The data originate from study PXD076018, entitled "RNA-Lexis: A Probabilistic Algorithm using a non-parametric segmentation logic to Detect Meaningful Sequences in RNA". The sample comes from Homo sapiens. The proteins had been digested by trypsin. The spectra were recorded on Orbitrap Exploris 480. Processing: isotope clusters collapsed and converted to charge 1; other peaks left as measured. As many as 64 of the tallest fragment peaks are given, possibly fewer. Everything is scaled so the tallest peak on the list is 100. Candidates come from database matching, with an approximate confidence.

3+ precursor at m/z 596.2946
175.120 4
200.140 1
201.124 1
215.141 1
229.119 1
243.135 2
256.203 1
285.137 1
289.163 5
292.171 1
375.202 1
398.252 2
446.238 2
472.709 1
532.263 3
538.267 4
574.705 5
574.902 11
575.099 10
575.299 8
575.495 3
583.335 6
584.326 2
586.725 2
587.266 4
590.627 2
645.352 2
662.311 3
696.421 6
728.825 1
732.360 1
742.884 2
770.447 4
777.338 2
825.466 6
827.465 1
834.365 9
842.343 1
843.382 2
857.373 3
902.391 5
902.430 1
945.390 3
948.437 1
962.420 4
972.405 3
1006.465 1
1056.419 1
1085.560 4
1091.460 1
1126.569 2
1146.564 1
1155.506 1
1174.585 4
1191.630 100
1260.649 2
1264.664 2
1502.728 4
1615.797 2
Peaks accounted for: 175.120 is y1 +R, 375.202 is y3 +AE, 446.238 is y4 +A, 662.311 is y6 +DT, 777.338 is y7 +D, 834.365 is y8 +G, 962.420 is y9 +Q, 1091.460 is y10 +E, 398.252 is b3 +RLQ, 583.335 is b5 +GQ, 292.171 is b5^2+, 696.421 is b6 +L, 825.466 is b7 +E, 945.390 is y9-NH3, 472.709 is y9-H2O^2+, 590.627 is precursor-NH3^3+
Peptide: RLQGQLEQGDDTAAER (0.99)
Calculated monoisotopic mass: 1785.8606 Da
Intensity explained: 20%
Bond coverage: 10 of 15
Source protein: ATP-binding cassette sub-family F member 1 (ABCF1, Q8NE71)
Location: 396-411
Order taken from the database: R1-Q3, G4-Q5, D11-T12, A14-E15